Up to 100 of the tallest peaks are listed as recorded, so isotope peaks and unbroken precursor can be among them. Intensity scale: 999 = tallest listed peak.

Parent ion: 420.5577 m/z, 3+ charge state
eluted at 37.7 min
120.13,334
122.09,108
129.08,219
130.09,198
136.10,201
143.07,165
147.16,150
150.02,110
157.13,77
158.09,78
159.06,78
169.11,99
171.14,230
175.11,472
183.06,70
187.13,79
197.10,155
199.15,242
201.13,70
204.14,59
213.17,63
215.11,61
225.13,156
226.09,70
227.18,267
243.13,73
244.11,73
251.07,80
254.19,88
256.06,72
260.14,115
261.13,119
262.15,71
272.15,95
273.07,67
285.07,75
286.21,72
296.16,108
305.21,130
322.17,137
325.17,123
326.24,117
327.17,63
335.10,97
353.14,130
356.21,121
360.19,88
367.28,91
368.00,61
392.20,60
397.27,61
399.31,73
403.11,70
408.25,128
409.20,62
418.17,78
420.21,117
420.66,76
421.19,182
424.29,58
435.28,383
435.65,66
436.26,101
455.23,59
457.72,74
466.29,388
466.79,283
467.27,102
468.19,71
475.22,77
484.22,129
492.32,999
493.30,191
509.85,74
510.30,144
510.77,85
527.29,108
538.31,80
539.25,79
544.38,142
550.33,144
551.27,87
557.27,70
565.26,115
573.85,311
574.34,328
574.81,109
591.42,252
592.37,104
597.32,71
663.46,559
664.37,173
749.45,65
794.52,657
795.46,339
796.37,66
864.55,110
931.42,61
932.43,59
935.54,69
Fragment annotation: 175.11 [y1 +R] | 435.28 [y3 +FL] | 550.33 [y4 +D] | 663.46 [y5 +L] | 794.52 [y6 +M] | 931.42 [y7 +H] | 509.85 [y8^2+ +S] | 573.85 [y10^2+ +GA] | 171.14 [b2 +LG] | 597.32 [b6] | 157.13 [y1-H2O] | 158.09 [y1-NH3] | 143.07 [a2] | 466.29 [b5 or y7^2+] | 120.13 [imm(F)] | 664.37 [y5 M+1] | 795.46 [y6 M+1]
Top hit: LGASHMLDFLR (0.99)
Monoisotopic mass: 1258.6492 Da; Precursor mass error: +1.6 ppm; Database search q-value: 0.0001; Protein: Uncharacterized protein (Nmar_0466, A9A176); Species: Nitrosopumilus maritimus; Neutral mass: 1258.651 Da; Residues whose order the peaks leave open: F9-L10

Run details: The sample originates from Nitrosopumilus maritimus SCM1. Experimental condition: strain: SCM1; material: whole cells; medium: trace metal clean medium with 1 mM ammonia. Digestion protease: trypsin. Spectra were acquired on Orbitrap Fusion. Low-resolution MS/MS; allow 0.5 m/z on fragment masses.